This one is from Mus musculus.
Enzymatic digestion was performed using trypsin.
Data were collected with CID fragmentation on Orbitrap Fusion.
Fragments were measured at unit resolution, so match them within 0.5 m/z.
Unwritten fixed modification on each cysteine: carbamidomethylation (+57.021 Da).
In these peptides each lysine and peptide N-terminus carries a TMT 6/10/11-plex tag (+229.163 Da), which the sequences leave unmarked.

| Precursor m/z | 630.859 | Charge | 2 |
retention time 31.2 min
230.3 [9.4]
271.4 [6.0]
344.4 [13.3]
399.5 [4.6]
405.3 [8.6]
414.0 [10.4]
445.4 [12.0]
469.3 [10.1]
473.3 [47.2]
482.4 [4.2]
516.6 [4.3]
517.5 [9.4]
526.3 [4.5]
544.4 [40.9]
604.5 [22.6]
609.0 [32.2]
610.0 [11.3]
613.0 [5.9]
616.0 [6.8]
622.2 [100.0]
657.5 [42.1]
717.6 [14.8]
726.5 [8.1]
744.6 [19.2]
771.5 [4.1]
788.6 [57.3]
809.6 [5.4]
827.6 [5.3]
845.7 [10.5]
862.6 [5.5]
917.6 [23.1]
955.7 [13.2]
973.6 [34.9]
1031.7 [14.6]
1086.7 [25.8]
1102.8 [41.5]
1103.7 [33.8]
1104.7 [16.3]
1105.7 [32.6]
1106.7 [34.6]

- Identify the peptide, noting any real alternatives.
  NEALSTQLR (firm)

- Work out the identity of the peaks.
  622.2,precursor-H2O++
788.6,y7
473.3,b2
657.5,b4
544.4,b3
973.6,b7
1086.7,b8
917.6,y8
604.5,y5
744.6,b5
717.6,y6
344.4,b1
955.7,b7-H2O
445.4,a2
845.7,b6
517.5,y4
726.5,b5-H2O
271.4,y2-NH3
827.6,b6-H2O
399.5,y3-NH3
526.3,b3-H2O
516.6,a3
771.5,y7-NH3

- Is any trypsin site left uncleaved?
  None.

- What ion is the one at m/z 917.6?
  That's y8 at m/z 917.6, in other words the last 8 residues (EALSTQLR), charge 1+.

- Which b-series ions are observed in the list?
  b1, b2, b3, b4, b5, b6, b7 and b8.

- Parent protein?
  Glutamine--tRNA ligase (Qars1, Q8BML9), residues 26 to 34.